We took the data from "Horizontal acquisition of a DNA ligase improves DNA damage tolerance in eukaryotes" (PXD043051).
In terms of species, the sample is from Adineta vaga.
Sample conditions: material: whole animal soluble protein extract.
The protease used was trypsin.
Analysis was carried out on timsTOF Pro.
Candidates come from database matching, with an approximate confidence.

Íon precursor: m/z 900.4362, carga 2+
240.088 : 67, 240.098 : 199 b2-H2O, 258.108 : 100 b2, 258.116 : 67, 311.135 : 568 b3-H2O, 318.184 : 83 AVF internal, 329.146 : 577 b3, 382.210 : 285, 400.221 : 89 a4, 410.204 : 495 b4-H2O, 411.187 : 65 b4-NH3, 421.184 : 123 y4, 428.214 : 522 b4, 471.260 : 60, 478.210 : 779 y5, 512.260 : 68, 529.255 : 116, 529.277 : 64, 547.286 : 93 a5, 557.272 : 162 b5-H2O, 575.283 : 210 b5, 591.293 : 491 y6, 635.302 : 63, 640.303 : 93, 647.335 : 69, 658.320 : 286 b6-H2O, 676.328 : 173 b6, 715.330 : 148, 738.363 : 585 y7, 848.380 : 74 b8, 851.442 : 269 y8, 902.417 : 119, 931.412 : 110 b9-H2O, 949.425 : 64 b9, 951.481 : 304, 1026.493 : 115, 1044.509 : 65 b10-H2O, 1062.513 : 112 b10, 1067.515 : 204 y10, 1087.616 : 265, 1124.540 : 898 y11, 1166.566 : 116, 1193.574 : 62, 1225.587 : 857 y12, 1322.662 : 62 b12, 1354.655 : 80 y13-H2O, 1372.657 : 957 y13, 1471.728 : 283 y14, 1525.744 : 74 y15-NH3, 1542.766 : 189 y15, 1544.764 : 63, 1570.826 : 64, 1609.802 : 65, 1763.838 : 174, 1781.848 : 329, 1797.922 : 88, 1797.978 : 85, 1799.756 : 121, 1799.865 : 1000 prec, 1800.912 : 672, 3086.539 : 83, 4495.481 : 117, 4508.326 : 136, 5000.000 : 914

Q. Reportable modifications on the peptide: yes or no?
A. Yes, list carbamidomethylation on C15.

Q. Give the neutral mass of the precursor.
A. 1798.858 Da, calculated as (m/z − 1.00728) × 2.

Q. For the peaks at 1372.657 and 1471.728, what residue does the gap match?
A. The peaks are 99.071 apart, matching valine (V) with residue mass 99.068.

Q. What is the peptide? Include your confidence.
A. EQAVFTGDTLFIGGC[+57.0215]GK
Confidence: 0.99

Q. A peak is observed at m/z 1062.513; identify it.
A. The peak at m/z 1062.513 is assigned to b10, which represents the first 10 residues (EQAVFTGDTL), charge 1+.

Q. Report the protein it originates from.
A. hydroxyacylglutathione hydrolase (EDS130_LOCUS1037, A0A813N459, Adineta ricciae), residues 172 to 188 (shared; other genes: 8).